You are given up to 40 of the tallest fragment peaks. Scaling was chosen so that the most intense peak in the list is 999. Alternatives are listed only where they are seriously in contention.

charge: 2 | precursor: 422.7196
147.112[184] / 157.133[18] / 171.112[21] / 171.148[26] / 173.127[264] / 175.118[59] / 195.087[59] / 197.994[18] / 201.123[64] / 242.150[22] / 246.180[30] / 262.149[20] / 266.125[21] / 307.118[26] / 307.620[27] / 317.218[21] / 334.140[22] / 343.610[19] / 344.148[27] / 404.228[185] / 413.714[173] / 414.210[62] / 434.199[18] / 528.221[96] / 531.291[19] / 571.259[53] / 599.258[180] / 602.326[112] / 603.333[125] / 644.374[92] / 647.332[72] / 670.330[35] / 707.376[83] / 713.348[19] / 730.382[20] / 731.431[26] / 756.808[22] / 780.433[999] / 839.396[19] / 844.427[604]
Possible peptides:
1. HGAFDAVK: very high, 99%
Modifications: none; Chemical formula: C38H57N11O11; Calculated mass: 843.4239 Da; From protein: C-1-tetrahydrofolate synthase, cytoplasmic (MTHFD1, P11586); Taxon: Homo sapiens
Annotation: [(147.112, "y1"), (195.087, "b2"), (246.180, "y2"), (266.125, "b3"), (317.218, "y3"), (334.140, "internal-AFD"), (413.714, "precursor-H2O++"), (414.210, "precursor-NH3++"), (528.221, "b5"), (571.259, "a6"), (599.258, "b6"), (707.376, "y7"), (844.427, "precursor")]

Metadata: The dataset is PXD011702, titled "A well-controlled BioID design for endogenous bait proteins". The sample originates from Homo sapiens. Recorded for this sample: strain: HCT116; material: cells; treatment: doxorubicin and biotin; dose: doxorubicin 1 µM; biotin 50 µM; time: 24 h; medium: McCoy's 5A with dialyzed FBS; extract: streptavidin enrichment of biotinylated proteins. The digesting enzyme was trypsin. The peptides were measured on Q Exactive. The peak lists were processed by MaxQuant, which moves fragments of known charge to their 1+ m/z.